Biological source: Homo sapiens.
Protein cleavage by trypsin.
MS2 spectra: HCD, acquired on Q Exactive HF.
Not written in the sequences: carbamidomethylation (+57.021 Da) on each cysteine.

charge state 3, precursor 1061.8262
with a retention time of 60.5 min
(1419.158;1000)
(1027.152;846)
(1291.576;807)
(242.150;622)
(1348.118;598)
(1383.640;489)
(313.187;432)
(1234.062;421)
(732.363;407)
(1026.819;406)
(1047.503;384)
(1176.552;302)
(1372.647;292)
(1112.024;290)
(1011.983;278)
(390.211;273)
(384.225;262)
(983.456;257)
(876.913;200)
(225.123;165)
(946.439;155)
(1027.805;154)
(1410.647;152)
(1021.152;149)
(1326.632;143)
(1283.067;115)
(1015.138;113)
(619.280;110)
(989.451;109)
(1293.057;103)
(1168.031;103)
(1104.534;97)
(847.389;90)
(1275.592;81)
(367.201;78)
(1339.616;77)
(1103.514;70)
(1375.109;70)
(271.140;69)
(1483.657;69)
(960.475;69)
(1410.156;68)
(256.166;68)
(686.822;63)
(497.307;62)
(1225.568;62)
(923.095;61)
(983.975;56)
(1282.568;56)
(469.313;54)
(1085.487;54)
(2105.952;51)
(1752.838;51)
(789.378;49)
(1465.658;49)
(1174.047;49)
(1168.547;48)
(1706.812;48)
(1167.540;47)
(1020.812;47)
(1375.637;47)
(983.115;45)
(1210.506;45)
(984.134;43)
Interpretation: unknown
Measured neutral mass: 3182.457 Da